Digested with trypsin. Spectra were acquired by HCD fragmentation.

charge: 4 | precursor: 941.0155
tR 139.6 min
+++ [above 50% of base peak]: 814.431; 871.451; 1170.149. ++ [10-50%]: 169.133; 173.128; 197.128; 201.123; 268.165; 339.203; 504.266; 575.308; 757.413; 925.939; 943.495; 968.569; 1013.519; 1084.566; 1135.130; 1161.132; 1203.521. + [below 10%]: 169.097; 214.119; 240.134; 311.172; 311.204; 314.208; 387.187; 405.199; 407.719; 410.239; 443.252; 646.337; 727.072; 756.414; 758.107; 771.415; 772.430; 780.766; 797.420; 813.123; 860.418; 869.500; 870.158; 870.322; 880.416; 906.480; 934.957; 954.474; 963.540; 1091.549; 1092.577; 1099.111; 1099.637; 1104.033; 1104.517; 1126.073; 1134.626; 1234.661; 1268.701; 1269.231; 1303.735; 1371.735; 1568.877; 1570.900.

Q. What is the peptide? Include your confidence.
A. TVLEIAELVKTLEEKWGVSAAAPVAAAAAGPAAAVEEK 99%

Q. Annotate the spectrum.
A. y9 at 871.451, y8 at 814.431, b22^2 at 1170.149, internal APV at 268.165, y11 at 1013.519, internal PV at 197.128, b2 at 201.123, a2 at 173.128, internal PV-28 at 169.133, b22-18^2 at 1161.132, internal AAPV at 339.203, y4 at 504.266, b9 at 968.569, y12 at 1084.566, y5 at 575.308, b8 at 869.500, b14 at 1568.877, y3-18 at 387.187, b4 at 443.252, b25^2 at 1303.735, b3 at 314.208, y3 at 405.199, internal AAAP at 311.172, internal PVAAA at 410.239, b21^2 at 1134.626, internal AAA at 214.119, b7 at 756.414, y8^2 at 407.719, y6 at 646.337, internal AAP at 240.134, b20^2 at 1099.111, internal AP at 169.097

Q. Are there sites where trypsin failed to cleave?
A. Count: 2. Location: after K10 and K15.